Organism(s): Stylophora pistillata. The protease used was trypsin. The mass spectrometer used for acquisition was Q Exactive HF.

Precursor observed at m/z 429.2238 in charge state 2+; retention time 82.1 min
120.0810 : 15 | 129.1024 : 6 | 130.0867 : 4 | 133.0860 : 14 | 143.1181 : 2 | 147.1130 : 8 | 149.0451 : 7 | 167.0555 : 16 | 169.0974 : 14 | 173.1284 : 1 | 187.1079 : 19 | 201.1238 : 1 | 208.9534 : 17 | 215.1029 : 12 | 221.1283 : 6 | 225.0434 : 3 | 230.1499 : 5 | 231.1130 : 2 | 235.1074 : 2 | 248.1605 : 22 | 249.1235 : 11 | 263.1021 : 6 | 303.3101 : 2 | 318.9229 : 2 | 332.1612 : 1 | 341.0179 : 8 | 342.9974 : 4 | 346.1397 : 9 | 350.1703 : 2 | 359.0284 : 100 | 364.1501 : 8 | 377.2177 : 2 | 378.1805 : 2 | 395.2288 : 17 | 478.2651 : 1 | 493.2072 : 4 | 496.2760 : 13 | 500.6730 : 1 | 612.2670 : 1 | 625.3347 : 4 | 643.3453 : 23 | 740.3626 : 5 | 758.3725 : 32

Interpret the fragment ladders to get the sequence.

At charge 2+, a precursor m/z of 429.2238 gives a neutral mass of 856.433 Da.

From the C-terminus, the y series, with water plus one proton (19.018) as its origin:
y1 147.1130: +128.0952 = K
y2 248.1605: +101.0475 = T
y3 395.2288: +147.0683 = F
y4 496.2760: +101.0472 = T
y5 643.3453: +147.0693 = F
y6 758.3725: +115.0272 = D
Subtract the last y ion from the whole peptide (MH+): 99.07 = V

matched_peptide = VDFTFTK; calculated_mass = 856.433 Da.

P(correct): 99%
Peak annotations:
120.0810: F immonium
129.1024: y1-H2O
130.0867: y1-NH3
147.1130: y1
187.1079: a2
215.1029: b2
221.1283: int FT-CO
230.1499: y2-H2O
231.1130: int FT-H2O
235.1074: int DF-CO
248.1605: y2
249.1235: int FT
263.1021: int DF
332.1612: int TFT-H2O
346.1397: int DFT-H2O
350.1703: int TFT
364.1501: int DFT
377.2177: y3-H2O
395.2288: y3
478.2651: y4-H2O
496.2760: y4
625.3347: y5-H2O
643.3453: y5
740.3626: y6-H2O
758.3725: y6